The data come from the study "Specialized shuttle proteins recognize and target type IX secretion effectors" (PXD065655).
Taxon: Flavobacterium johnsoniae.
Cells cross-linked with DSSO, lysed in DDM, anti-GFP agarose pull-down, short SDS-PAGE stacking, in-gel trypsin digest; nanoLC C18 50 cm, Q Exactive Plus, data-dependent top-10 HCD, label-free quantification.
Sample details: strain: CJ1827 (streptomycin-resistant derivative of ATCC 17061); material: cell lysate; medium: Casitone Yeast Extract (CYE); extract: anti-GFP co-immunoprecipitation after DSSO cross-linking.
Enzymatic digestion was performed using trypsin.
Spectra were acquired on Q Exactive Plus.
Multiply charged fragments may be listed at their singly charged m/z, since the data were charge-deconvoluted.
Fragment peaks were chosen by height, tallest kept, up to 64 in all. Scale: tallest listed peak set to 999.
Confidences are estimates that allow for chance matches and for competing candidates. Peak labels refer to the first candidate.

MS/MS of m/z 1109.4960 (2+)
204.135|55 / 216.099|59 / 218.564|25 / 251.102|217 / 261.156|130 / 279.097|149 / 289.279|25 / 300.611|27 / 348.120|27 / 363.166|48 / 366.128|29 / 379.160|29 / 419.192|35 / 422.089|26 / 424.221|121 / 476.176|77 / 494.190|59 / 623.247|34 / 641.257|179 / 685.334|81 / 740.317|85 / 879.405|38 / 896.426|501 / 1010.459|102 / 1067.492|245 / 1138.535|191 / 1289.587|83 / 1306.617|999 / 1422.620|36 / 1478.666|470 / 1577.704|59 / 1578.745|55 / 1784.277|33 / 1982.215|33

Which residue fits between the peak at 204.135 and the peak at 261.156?
It works out to 57.021, which fits glycine (G) (residue mass 57.021).

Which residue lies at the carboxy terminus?
Lysine, i.e. K.

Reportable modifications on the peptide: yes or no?
No modification to report.

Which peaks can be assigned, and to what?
{"y2": 204.135, "y3": 261.156, "y4": 424.221, "y6": 685.334, "y8": 896.426, "y9": 1010.459, "y10": 1067.492, "y11": 1138.535, "y13": 1306.617, "y15": 1478.666, "y16": 1577.704, "b2": 279.097, "b3": 366.128, "b4": 494.190, "b5": 641.257, "b6": 740.317, "y8-NH3": 879.405, "y13-NH3": 1289.587, "b3-H2O": 348.120, "b4-H2O": 476.176, "b5-H2O": 623.247, "a2": 251.102, "internal-SQ": 216.099, "internal-SQF": 363.166, "internal-YSQ": 379.160, "internal-FVGD": 419.192}

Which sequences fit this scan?
- DYSQFVGDPAAGNPNNFYGGK	secure, 99%

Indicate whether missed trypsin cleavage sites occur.
No site was missed.

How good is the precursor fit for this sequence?
Error +0.5 ppm vs. calculated m/z 1109.4954.

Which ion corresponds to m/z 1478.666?
The peak at m/z 1478.666 is y15: the last 15 residues (GDPAAGNPNNFYGGK), charge 1+.